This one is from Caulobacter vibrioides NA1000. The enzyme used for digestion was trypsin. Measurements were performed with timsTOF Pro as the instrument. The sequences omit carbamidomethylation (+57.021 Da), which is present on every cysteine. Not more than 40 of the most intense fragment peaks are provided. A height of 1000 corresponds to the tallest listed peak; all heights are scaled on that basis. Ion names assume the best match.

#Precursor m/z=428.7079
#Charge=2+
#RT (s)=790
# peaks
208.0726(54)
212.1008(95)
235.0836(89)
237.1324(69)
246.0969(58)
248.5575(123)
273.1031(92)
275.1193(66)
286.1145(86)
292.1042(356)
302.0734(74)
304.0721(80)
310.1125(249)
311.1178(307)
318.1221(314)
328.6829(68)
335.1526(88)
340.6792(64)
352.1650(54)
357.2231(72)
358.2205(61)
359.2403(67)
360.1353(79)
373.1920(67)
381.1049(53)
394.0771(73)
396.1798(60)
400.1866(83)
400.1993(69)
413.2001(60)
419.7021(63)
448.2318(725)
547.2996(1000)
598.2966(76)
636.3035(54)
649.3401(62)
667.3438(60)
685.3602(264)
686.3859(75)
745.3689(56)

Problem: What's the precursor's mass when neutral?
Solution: Neutral mass = 2 × (m/z − 1.00728) = 855.401 Da.

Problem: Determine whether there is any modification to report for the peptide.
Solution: No modification to report.

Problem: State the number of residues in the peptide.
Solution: Length: 7 residues.

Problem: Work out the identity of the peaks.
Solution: y2 +CR 335.1526, y3 +L 448.2318, y4 +V 547.2996, y6²⁺ +DH 400.1993, b3 +GDH 310.1125, y2-NH3 318.1221, b3-H2O 292.1042, precursor-H2O²⁺ 419.7021, int HV 237.1324, int VLC 373.1920

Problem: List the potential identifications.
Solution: GDHVLCR
How sure: 99%
Close rivals: none in contention

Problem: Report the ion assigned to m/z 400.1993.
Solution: Assignment for m/z 400.1993: y6²⁺, i.e. the last 6 residues (DHVLCR), charge 2+.